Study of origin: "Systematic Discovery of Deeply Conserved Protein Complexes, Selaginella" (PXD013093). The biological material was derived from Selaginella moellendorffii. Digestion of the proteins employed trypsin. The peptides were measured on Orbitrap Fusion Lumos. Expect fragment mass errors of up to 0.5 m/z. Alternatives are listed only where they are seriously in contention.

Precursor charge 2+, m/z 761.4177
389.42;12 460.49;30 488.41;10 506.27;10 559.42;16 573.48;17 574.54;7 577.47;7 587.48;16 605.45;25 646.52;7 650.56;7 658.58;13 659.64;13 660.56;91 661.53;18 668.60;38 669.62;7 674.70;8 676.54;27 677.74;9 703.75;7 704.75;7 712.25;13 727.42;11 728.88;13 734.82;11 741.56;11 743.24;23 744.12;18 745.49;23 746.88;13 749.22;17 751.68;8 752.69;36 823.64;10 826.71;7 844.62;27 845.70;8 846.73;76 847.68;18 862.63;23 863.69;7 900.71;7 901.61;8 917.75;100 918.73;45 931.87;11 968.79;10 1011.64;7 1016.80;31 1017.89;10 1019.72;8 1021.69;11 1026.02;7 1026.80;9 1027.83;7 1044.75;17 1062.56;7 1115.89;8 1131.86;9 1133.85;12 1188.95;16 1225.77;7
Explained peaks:
389.42 y3 +TIR
460.49 y4 +A
573.48 y5 +I
660.56 y6 +S
846.73 y8 +SV
917.75 y9 +A
1016.80 y10 +V
1131.86 y11 +D
1188.95 y12 +G
668.60 y13^2 +F
712.25 y14^2 +S
506.27 b5
605.45 b6 +V
676.54 b7 +A
862.63 b9 +SV
1133.85 b12 +SIA
900.71 y9-NH3
488.41 b5-H2O
587.48 b6-H2O
658.58 b7-H2O
745.49 b8-H2O
844.62 b9-H2O
1044.75 b11-H2O
1115.89 b12-H2O
577.47 a6
752.69 precursor-H2O^2
574.54 y5 M+1
661.53 y6 M+1
845.70 b9-H2O M+1
847.68 y8 M+1
863.69 b9 M+1
918.73 y9 M+1
1017.89 y10 M+1
Peptide candidates:
1) VSFGDVASVSIATIR (99%)
Mods: none
Formula: C67H112N18O22
Error: +0.6 ppm
Bond coverage: 11 of 14
Measured neutral mass: 1520.821 Da
Residues whose order the peaks leave open: S8-V9, T13-R15